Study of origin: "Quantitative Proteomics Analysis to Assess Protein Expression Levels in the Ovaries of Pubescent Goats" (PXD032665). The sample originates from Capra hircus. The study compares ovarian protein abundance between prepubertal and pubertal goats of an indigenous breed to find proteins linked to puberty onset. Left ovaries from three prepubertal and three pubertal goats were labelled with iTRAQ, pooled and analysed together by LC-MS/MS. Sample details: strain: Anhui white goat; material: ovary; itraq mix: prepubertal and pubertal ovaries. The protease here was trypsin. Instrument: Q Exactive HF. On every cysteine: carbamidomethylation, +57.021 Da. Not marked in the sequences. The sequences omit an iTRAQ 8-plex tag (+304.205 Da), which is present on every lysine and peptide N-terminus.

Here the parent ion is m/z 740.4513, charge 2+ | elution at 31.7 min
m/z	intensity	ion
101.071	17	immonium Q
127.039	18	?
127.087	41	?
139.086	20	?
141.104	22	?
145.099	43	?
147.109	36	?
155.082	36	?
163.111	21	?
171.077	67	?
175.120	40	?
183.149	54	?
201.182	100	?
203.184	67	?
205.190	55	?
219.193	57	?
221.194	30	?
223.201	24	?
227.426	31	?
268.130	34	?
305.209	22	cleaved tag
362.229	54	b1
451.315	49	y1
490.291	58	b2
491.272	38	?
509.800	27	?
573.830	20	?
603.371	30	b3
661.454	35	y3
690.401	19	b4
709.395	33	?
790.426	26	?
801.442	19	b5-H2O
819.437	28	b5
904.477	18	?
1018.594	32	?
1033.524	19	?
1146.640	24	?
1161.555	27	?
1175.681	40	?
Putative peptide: GQISEPLK
Confidence in the match: 98%
Alternatives: none
Chemical formula: C52[13C]14H114N16[15N]2O19
Monoisotopic mass: 1478.8918 Da
Precursor mass error: -2.5 ppm
Observed mass: 1478.888 Da